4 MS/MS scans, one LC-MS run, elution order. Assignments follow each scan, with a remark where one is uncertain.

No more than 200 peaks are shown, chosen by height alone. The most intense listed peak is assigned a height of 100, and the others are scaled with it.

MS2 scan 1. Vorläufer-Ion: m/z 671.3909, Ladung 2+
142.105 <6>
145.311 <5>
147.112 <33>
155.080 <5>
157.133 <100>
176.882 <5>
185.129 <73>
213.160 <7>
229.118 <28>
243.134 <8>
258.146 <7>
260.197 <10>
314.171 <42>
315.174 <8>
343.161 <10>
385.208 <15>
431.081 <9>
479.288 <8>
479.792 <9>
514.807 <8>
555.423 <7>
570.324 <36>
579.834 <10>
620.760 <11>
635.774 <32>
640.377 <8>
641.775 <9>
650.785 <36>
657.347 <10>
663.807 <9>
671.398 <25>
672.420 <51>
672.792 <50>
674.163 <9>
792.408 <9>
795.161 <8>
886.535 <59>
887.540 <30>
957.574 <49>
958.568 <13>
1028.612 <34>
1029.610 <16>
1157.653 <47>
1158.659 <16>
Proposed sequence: AIEAAGGK(+57.02)VEVIK (confidence 0.65)
Fragment matches: y1 at 147.112, y2 at 260.197, y8 at 886.535, y9 at 957.574, y9++ at 479.288, y10 at 1028.612, y10++ at 514.807, y11 at 1157.653, b2 at 185.129, b3 at 314.171, b4 at 385.208, y11-H2O++ at 570.324, a2 at 157.133, int(VI) at 213.160, int(VE) at 229.118, int(IE) at 243.134, b3 13C at 315.174, y9++ 13C at 479.792, y8 13C at 887.540, y10 13C at 1029.610, y11 13C at 1158.659

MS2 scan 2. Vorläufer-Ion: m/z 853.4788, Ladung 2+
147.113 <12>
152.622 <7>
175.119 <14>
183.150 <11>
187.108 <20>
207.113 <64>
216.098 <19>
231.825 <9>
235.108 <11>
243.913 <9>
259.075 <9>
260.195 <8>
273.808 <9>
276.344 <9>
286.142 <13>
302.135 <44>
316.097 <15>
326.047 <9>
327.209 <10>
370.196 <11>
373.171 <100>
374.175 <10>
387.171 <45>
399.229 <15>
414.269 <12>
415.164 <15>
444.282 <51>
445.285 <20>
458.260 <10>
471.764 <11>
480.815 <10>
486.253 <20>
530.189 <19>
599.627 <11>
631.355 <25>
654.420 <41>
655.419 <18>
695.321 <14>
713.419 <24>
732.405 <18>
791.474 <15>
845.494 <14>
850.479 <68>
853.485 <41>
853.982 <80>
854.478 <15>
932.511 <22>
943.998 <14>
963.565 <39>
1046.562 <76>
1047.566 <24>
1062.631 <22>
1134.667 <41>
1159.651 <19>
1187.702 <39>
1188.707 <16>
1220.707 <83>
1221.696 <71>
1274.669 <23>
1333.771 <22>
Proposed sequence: DK(+58.01)AISAVIHGLEGPIK (confidence 0.75)
Fragment matches: y1 at 147.113, y2 at 260.195, y4 at 414.269, y7 at 713.419, y8 at 850.479, y9 at 963.565, y10 at 1062.631, y12 at 1220.707, y13 at 1333.771, b2 at 302.135, b3 at 373.171, b4 at 486.253, b12-H2O at 1274.669, a4 at 458.260, b3 13C at 374.175

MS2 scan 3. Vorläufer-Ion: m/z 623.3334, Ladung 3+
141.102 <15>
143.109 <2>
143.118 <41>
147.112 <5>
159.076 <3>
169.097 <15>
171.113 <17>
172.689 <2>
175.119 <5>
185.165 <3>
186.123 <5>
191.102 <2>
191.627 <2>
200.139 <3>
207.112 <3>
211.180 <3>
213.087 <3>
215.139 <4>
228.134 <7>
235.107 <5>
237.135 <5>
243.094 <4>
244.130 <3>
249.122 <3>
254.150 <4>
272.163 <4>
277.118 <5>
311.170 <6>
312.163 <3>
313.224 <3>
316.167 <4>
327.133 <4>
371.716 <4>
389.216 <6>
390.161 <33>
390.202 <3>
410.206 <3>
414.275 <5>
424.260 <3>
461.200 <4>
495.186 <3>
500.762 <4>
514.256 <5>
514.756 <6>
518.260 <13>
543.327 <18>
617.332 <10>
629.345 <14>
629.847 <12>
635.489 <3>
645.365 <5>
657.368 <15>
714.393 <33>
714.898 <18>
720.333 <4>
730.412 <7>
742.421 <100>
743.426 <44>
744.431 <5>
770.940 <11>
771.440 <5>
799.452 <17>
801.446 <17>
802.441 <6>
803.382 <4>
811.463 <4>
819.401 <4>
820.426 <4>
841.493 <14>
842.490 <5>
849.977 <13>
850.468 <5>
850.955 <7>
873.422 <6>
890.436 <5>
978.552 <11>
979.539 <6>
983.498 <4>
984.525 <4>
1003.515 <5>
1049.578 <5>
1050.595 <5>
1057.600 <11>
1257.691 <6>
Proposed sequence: PAFEFNLAHVPGSINVR (confidence 0.99)
Chemical formula: C86H130N24O23
Cleavages seen: 8 of 16
Protein: ABC transporter ATP-binding protein (B9G79_07530, A0A1Z3N7N6)
Protein's organism: Bdellovibrio bacteriovorus
Fragment matches: y1 at 175.119, y6 at 645.365, y7 at 742.421, y7++ at 371.716, y8 at 841.493, y9 at 978.552, y10 at 1049.578, b2 at 169.097, b3 at 316.167, b7 at 819.401, b8 at 890.436, b9++ at 514.256, b8-NH3 at 873.422, a2 at 141.102, precursor-H2O+++ at 617.332, int(VPG) at 254.150, b9++ 13C at 514.756, y7 13C at 743.426, y7 13C2 at 744.431, y8 13C at 842.490

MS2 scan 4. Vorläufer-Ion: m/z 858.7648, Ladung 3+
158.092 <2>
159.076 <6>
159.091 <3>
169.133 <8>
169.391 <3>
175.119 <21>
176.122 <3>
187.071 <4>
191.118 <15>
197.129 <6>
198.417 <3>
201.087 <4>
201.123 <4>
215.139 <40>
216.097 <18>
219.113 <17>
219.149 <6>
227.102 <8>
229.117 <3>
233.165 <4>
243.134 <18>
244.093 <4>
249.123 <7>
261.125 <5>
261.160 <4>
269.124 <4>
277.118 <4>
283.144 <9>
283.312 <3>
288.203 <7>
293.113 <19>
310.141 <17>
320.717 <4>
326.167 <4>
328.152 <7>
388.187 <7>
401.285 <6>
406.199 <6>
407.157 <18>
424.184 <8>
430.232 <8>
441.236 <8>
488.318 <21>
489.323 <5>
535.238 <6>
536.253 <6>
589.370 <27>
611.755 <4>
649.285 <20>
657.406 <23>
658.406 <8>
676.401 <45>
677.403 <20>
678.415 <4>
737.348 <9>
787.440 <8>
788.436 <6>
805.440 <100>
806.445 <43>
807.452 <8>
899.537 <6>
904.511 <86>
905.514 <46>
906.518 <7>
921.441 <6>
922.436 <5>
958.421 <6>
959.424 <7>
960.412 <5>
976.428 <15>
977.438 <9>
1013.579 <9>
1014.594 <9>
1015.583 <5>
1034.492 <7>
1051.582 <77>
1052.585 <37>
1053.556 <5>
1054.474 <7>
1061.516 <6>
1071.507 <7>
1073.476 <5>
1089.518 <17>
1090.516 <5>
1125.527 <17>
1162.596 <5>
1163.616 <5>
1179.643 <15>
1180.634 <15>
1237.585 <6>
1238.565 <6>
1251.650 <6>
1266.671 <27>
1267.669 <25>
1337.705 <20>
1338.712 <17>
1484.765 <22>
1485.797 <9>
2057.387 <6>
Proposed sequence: EIYENPETIFASQFVESTSLLR picked at isotope +1 (confidence 0.99)
Chemical formula: C116H177N27O39
Cleavages seen: 18 of 21
Protein: Spermidine/putrescine ABC transporter ATP-binding protein (B9G79_11665, A0A1Z3N9P7)
Protein's organism: Bdellovibrio bacteriovorus
Fragment matches: y1 at 175.119, y2 at 288.203, y3 at 401.285, y4 at 488.318, y5 at 589.370, y6 at 676.401, y7 at 805.440, y8 at 904.511, y9 at 1051.582, y10 at 1179.643, y11 at 1266.671, y12 at 1337.705, y13 at 1484.765, b2 at 243.134, b3 at 406.199, b4 at 535.238, b5 at 649.285, b8 at 976.428, b9 at 1089.518, y1-NH3 at 158.092, y7-H2O at 787.440, y10-NH3 at 1162.596, b3-H2O at 388.187, b8-H2O at 958.421, b9-H2O at 1071.507, a2 at 215.139, a9 at 1061.516, int(AS) at 159.076, int(FA-CO) at 191.118, int(SL) at 201.123, int(SQ) at 216.097, int(FA) at 219.113, int(PE) at 227.102, int(VE) at 229.117, int(IF-CO) at 233.165, int(EN) at 244.093, int(IF) at 261.160, int(YE) at 293.113, int(PET-H2O) at 310.141, int(PET) at 328.152, int(YEN) at 407.157, int(PETI) at 441.236, y1 13C at 176.122, y4 13C at 489.323, y6 13C at 677.403, y7 13C at 806.445, y7 13C2 at 807.452, y8 13C at 905.514, y8 13C2 at 906.518, b8-H2O 13C at 959.424, b8 13C at 977.438, y9 13C at 1052.585, b9 13C at 1090.516, y11 13C at 1267.669, y12 13C at 1338.712

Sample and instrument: The study tests whether the histone-fold protein Bd0055 is an abundant chromatin component in the predatory bacterium Bdellovibrio bacteriovorus. Label-free proteomics was done on whole cell extracts of attack-phase cells and on sucrose-gradient fractions (soluble top fraction versus nucleoid fraction) to measure protein abundance and nucleoid enrichment. This deposit holds whole cell extract runs and top-fraction runs, each in duplicate. The digestion used trypsin. For these spectra the fragmentation method was HCD.